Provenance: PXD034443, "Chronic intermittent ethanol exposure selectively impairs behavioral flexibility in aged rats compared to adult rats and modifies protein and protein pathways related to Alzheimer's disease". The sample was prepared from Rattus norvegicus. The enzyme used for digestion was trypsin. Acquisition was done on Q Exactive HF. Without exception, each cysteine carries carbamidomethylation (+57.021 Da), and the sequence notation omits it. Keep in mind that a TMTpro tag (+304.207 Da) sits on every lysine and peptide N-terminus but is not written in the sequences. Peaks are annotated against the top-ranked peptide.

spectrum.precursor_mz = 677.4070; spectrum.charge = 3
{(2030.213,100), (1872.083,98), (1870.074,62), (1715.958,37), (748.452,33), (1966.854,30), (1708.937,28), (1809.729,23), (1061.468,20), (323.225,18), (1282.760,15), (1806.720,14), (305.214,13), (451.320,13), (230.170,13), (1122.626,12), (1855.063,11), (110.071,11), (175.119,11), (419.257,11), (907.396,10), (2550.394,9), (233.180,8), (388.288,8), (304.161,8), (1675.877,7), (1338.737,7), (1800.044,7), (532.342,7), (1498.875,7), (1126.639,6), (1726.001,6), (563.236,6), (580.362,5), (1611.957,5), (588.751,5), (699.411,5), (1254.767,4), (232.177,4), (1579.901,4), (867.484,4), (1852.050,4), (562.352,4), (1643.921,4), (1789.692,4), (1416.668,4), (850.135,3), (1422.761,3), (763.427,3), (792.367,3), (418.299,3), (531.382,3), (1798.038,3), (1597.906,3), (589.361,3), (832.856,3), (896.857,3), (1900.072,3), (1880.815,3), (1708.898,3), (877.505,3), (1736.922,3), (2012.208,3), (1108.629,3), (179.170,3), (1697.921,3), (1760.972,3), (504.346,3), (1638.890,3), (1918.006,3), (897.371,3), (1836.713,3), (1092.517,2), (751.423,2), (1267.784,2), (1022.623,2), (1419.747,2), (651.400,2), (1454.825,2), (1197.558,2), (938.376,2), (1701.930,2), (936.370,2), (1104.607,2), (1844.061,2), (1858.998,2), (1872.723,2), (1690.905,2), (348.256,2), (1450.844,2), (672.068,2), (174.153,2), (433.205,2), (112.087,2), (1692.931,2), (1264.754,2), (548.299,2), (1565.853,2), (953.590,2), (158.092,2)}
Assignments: 451.320 is y1 +K; 580.362 is y2 +E; 651.400 is y3 +A; 748.452 is y4 +P; 1267.784 is y6 +SK; 1498.875 is y9 +GSS; 1611.957 is y10 +I; 419.257 is b1 +N; 532.342 is b2 +I; 589.361 is b3 +G; 763.427 is b5 +SS; 1282.760 is b7 +SK; 1450.844 is b9 +PA; 1579.901 is b10 +E; 562.352 is y2-H2O; 1264.754 is b7-H2O; 504.346 is a2; 1254.767 is a7; 2030.213 is p; 305.214 is whole tag
Plausible peptides:
1) NIGSSSKPAEK (prob. 90%)
Molecular formula: C70[13C]21H155N17[15N]6O27; Share of listed intensity explained: 28%; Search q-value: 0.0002; Protein match: Calpastatin (Cast, P27321); Species: Rattus norvegicus; Order not fixed by the main ion series: S6-K7